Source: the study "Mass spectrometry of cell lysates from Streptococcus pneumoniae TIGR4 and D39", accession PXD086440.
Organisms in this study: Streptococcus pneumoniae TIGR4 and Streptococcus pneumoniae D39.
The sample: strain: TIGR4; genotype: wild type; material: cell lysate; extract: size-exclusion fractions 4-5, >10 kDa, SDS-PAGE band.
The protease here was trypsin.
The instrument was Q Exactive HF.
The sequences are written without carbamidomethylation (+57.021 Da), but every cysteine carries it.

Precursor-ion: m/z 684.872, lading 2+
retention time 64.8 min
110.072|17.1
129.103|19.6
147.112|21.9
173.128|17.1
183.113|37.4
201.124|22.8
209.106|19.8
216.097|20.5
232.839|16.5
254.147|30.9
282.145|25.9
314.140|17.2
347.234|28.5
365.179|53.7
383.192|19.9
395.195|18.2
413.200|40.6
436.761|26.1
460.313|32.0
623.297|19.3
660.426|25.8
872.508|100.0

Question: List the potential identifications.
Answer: {"[-17.0265]-QAVTNPDTVISIK": 0.99}

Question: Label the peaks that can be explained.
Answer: 147.112: y1; 347.234: y3; 460.313: y4; 660.426: y6; 872.508: y8; 436.761: y8²⁺; 282.145: b3; 383.192: b4; 129.103: y1-H2O; 365.179: b4-H2O; 254.147: a3; 173.128: VT-CO internal; 183.113: VT-H2O internal; 201.124: VT internal; 216.097: TN internal; 413.200: PDTV internal

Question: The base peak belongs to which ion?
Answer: Peak m/z 872.508 -> y8: the last 8 residues (PDTVISIK), charge 1+.

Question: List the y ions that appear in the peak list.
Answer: y1, y3, y4, y6 and y8.